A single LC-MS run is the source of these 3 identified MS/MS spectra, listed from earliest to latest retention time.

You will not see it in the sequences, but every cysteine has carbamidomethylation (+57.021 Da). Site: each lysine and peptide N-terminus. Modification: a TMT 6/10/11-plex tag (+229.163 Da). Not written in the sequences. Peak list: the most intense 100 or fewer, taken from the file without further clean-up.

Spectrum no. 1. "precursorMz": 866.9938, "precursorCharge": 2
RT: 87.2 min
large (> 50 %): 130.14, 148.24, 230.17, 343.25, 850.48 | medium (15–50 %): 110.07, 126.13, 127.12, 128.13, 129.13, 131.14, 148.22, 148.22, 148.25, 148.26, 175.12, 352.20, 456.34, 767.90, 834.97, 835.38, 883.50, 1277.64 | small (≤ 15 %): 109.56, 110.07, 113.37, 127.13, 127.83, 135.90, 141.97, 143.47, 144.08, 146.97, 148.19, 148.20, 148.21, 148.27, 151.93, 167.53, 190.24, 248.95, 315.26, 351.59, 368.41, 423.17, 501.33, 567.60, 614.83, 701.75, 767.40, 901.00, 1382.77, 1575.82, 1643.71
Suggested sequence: ILPQSDPSPVTPPR
ID confidence: 90%
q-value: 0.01
Source protein: Tenascin XB (TNXB, A0ABI7YZP1)
Residues: 1396-1409
Species: Felis catus
Measured neutral mass: 1731.973 Da
Annotation: 175.12 -> y1; 850.48 -> y8; 1277.64 -> y12; 343.25 -> b1; 456.34 -> b2; 883.50 -> b6; 352.20 -> y3-NH3; 315.26 -> a1; 230.17 -> intact tag; 126.13 -> tag reporter; 127.12 -> tag reporter; 127.13 -> tag reporter; 128.13 -> tag reporter; 129.13 -> tag reporter; 130.14 -> tag reporter; 131.14 -> tag reporter

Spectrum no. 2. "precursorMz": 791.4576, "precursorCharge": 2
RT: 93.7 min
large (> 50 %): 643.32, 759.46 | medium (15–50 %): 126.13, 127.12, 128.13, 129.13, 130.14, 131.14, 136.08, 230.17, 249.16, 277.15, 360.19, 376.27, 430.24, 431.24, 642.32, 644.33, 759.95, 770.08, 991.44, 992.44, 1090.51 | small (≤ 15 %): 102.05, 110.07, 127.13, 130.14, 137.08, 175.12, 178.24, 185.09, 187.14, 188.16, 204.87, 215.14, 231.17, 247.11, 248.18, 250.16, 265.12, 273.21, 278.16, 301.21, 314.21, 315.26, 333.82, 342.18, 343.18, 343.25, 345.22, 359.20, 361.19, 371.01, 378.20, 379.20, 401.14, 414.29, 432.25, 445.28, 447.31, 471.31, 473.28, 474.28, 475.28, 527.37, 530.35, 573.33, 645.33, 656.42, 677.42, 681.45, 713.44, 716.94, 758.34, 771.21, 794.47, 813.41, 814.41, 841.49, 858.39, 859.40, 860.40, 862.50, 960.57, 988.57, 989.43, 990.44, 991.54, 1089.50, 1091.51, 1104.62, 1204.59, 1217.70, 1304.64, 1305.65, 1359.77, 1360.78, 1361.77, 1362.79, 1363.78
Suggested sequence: ALIEGQFM(ox)AK
ID confidence: 90%
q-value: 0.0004
Source protein: Xylulose kinase (XYLB, A0ABI7WP69)
Residues: 410-419
Species: Felis catus
Measured neutral mass: 1580.901 Da
Annotation: 376.27 -> y1; 447.31 -> y2; 301.21 -> b1; 414.29 -> b2; 527.37 -> b3; 656.42 -> b4; 713.44 -> b5; 841.49 -> b6; 988.57 -> b7; 530.35 -> y3-CH4SO; 677.42 -> y4-CH4SO; 862.50 -> y6-CH4SO; 991.54 -> y7-CH4SO; 1104.62 -> y8-CH4SO; 1217.70 -> y9-CH4SO; 273.21 -> a1; 960.57 -> a7; 759.46 -> precursor-CH4SO(2+); 102.05 -> imm E; 230.17 -> intact tag; 126.13 -> tag reporter; 127.12 -> tag reporter; 127.13 -> tag reporter; 128.13 -> tag reporter; 129.13 -> tag reporter; 130.14 -> tag reporter; 130.14 -> tag reporter; 131.14 -> tag reporter; 231.17 -> intact tag isotope; 759.95 -> precursor-CH4SO(2+) isotope

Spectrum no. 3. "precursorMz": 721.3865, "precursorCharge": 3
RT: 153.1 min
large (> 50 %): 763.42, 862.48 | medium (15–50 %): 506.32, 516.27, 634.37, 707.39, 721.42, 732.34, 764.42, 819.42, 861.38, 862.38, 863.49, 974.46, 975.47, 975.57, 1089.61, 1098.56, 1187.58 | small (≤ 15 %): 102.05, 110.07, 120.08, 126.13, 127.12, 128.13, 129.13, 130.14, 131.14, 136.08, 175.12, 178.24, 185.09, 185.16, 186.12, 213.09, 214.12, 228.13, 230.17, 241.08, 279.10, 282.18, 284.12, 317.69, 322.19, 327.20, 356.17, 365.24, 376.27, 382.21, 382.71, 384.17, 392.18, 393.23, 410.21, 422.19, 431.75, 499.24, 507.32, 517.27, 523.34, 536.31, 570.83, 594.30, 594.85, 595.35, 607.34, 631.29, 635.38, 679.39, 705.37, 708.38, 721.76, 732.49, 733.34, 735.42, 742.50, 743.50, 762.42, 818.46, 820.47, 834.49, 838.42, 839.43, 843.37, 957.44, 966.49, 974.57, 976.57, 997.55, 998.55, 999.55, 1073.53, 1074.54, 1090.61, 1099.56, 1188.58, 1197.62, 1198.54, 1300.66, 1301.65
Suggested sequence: YLQEVINVLETDGHFR
ID confidence: 99%
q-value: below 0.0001
Source protein: Nucleobindin-1 (NUCB1, A0ABI8A8I7)
Residues: 48-63
Species: Felis catus
Measured neutral mass: 2161.138 Da
Annotation: 175.12 -> y1; 322.19 -> y2; 516.27 -> y4; 631.29 -> y5; 732.34 -> y6; 861.38 -> y7; 974.46 -> y8; 1073.53 -> y9; 1187.58 -> y10; 1300.66 -> y11; 393.23 -> b1; 506.32 -> b2; 634.37 -> b3; 763.42 -> b4; 862.48 -> b5; 975.57 -> b6; 1089.61 -> b7; 499.24 -> y4-NH3; 843.37 -> y7-H2O; 422.19 -> y7-H2O(2+); 957.44 -> y8-NH3; 365.24 -> a1; 735.42 -> a4; 834.49 -> a5; 186.12 -> NV-CO internal; 214.12 -> NV internal; 228.13 -> IN internal; 327.20 -> VIN internal; 102.05 -> imm E; 110.07 -> imm H; 120.08 -> imm F; 136.08 -> imm Y; 230.17 -> intact tag; 126.13 -> tag reporter; 127.12 -> tag reporter; 128.13 -> tag reporter; 129.13 -> tag reporter; 130.14 -> tag reporter; 131.14 -> tag reporter; 507.32 -> b2 isotope; 517.27 -> y4 isotope; 635.38 -> b3 isotope; 733.34 -> y6 isotope; 764.42 -> b4 isotope; 862.38 -> y7 isotope; 863.49 -> b5 isotope; 975.47 -> y8 isotope; 976.57 -> b6 isotope; 1074.54 -> y9 isotope; 1090.61 -> b7 isotope; 1188.58 -> y10 isotope; 1301.65 -> y11 isotope

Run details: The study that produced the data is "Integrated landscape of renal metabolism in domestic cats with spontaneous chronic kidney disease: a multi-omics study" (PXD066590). Species: Felis catus. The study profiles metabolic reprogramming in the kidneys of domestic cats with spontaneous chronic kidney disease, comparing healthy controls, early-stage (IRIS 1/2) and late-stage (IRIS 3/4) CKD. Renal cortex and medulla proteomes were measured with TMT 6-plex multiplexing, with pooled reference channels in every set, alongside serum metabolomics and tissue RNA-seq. Sample conditions: material: kidney cortex. Peptides were generated by digestion with trypsin. The instrument was Orbitrap Fusion Lumos.